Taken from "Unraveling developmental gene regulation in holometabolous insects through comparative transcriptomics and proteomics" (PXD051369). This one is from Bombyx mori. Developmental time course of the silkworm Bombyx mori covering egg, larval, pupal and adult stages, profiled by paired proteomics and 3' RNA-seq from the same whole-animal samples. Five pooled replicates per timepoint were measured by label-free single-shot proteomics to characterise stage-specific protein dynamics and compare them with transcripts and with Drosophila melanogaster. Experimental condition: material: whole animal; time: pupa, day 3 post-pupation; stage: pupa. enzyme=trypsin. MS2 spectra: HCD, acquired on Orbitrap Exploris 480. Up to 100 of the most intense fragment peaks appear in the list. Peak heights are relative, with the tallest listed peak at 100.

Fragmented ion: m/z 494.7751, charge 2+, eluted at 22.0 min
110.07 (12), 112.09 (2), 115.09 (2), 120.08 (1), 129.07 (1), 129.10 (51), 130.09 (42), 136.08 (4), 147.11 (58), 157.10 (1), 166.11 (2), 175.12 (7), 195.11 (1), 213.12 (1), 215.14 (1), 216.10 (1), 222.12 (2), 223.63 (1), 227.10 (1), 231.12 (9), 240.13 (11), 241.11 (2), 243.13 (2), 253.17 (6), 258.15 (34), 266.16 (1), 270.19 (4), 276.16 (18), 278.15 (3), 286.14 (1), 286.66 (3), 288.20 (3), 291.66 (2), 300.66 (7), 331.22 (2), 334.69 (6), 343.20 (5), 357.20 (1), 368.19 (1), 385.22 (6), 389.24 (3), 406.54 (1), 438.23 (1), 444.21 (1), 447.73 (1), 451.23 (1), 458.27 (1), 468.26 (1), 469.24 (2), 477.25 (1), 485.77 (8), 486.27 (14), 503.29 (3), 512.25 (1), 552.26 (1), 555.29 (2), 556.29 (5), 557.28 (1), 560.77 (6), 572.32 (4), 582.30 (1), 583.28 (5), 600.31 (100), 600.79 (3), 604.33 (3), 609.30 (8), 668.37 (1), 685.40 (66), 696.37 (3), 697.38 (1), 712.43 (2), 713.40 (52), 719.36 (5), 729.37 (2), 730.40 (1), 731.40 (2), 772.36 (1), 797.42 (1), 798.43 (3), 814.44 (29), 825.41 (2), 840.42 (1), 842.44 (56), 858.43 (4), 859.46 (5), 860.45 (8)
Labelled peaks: 112.09 imm R-NH3, 129.10 y1-H2O, 130.09 y1-NH3, 147.11 y1, 215.14 int(IE-CO), 216.10 int(TN), 243.13 int(IE), 253.17 b2-NH3, 258.15 y2-H2O, 270.19 b2, 276.16 y2, 291.66 b5-H2O++, 300.66 b5++, 357.20 b6++, 368.19 b3-NH3, 385.22 b3, 389.24 y3, 438.23 y7++, 444.21 int(DTNI), 458.27 a4, 468.26 b4-H2O, 469.24 b4-NH3, 485.77 p-H2O++, 486.27 b4, 572.32 a5, 582.30 b5-H2O, 583.28 b5-NH3, 600.31 b5, 604.33 y5, 685.40 a6, 696.37 b6-NH3, 713.40 b6, 719.36 y6, 814.44 a7, 825.41 b7-NH3, 842.44 b7, 858.43 y7-NH3
Rank 1: IRDTNIEK (almost certain, 99%)
Mods: none | Elemental formula: C41H73N13O15 | Precursor error: +0.7 ppm | Intensity explained: 80% | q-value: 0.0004 | Observed mass: 987.536 Da | Residues whose order the peaks leave open: none